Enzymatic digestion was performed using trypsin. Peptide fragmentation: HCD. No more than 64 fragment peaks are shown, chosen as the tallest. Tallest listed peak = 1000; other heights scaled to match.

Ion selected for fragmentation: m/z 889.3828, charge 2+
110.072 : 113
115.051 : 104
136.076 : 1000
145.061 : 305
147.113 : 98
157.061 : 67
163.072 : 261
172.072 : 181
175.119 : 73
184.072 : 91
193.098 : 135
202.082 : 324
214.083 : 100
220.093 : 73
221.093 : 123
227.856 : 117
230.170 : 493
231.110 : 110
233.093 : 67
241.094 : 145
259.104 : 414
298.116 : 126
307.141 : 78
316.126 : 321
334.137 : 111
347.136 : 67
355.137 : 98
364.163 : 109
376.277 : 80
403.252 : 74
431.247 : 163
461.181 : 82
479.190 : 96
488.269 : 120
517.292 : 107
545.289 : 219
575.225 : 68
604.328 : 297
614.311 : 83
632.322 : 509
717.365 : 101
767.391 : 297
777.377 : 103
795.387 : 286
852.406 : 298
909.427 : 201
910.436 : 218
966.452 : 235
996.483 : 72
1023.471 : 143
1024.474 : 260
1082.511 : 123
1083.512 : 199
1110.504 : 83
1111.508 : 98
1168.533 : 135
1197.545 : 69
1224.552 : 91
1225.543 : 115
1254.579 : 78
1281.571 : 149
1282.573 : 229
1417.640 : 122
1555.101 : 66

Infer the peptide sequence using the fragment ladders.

The precursor ion at m/z 889.3828 carries charge 2+, so its neutral mass is 1776.751 Da.

y series, C-terminal end first, starting from the mass of water plus a proton (19.018):
y2 163.072: +144.054 = perhaps G + S (order unknown)
y3 220.093: +57.021 = G
y? 334.137: +114.044 = perhaps N, or G + G
Difference between MH+ and the last y ion: 1443.62 = an unresolved gap

From a start of one proton (1.007), the b ions read from the N-terminal end:
b? 431.247: +430.240 = perhaps N + S, after taking off the terminal +229.16 (order unknown)
b? 488.269: +57.022 = G
b? 545.289: +57.020 = G
b? 632.322: +87.033 = S
b? 795.387: +163.065 = Y
b? 852.406: +57.019 = G
b? 909.427: +57.021 = G
b? 966.452: +57.025 = G
b? 1023.471: +57.019 = G
b? 1110.504: +87.033 = S
b? 1224.552: +114.048 = perhaps N, or G + G
b? 1281.571: +57.019 = G

The complement of y 334.137 lies 163.06 from b 1281.571: Y

Putting the steps together: [430.240]GGSYGGGGS[114.048]GY[114.044]G[144.054]. This is not a full sequence.

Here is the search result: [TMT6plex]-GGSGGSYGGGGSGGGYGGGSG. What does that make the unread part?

430.240 Da is [TMT6plex]-GGS, whose residues add up to 430.238.
114.048 Da is GG, whose residues add up to 114.043.
114.044 Da is GG, whose residues add up to 114.043.
144.054 Da is SG, whose residues add up to 144.053.
Calculated mass 1776.750 Da; observed 1776.751 Da.

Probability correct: 0.99
Marked peaks: 115.051: int(GG), 136.076: immonium Y, 145.061: y2-18, 163.072: y2, 172.072: int(GGG), 193.098: int(YG-28), 202.082: y3-18, 220.093: y3, 221.093: int(YG), 230.170: whole tag, 259.104: y4-18, 316.126: y5-18, 334.137: y5, 403.252: a3, 431.247: b3, 479.190: y6-18, 488.269: b4, 517.292: a5, 545.289: b5, 604.328: a6, 614.311: b6-18, 632.322: b6, 767.391: a7, 777.377: b7-18, 795.387: b7, 852.406: b8, 909.427: b9, 910.436: b9 isotope, 966.452: b10, 1023.471: b11, 1082.511: a12, 1110.504: b12, 1111.508: b12 isotope, 1224.552: b14, 1281.571: b15, 1282.573: b15 isotope